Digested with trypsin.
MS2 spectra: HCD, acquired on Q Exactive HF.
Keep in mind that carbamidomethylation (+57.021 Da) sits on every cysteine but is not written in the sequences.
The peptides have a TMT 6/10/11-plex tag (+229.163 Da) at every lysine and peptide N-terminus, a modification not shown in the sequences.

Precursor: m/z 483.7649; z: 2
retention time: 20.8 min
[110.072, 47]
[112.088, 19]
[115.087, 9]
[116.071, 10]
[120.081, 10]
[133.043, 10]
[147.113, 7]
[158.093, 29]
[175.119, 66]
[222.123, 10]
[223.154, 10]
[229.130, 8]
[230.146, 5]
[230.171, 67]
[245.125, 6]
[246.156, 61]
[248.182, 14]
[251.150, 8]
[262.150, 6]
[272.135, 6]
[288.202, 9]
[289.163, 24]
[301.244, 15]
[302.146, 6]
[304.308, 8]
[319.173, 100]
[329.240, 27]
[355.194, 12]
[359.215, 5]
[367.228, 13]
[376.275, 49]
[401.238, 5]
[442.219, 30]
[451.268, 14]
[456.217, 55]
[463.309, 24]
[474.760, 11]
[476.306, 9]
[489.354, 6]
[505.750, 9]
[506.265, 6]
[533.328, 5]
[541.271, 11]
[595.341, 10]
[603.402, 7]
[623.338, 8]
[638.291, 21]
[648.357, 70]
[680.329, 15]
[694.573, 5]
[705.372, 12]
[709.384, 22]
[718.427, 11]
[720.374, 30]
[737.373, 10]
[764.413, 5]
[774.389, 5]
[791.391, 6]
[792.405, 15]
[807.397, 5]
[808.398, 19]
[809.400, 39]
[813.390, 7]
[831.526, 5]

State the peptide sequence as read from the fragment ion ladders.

The neutral mass of the precursor (m/z 483.7649, 2+) is 965.515 Da.

From a start of water plus a proton (19.018), the y ions read from the C-terminal end:
y1 175.119: +156.101 = R
y2 262.150: +87.031 = S
y3 319.173: +57.023 = G
y? 638.291: +319.118 = an unread stretch
From the final y ion to the whole peptide (MH+): 328.23 = V with the terminal +229.16

b-ion ladder, read starting at the N-terminus, from a single proton (1.007):
b1 329.240: +328.233 = V with the terminal +229.16
b2 476.306: +147.066 = F
b3 533.328: +57.022 = G
b4 648.357: +115.029 = D
b5 705.372: +57.015 = G
b6 792.405: +87.033 = S
(MH+ - H2O) less the final b ion: 156.11 = R

The peptide assignment is VFGDGSR, for which the calculated mass is 965.513 Da.

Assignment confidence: secure, 99%
What each peak is: 112.088: imm R-NH3, 120.081: imm F, 158.093: y1-NH3+, 175.119: y1+, 230.171: intact tag, 245.125: y2-NH3+, 262.150: y2+, 301.244: a1+, 302.146: y3-NH3+, 319.173: y3+, 329.240: b1+, 474.760: parent-H2O++, 476.306: b2+, 533.328: b3+, 638.291: y6+, 648.357: b4+, 705.372: b5+, 764.413: a6+, 774.389: b6-H2O+, 792.405: b6+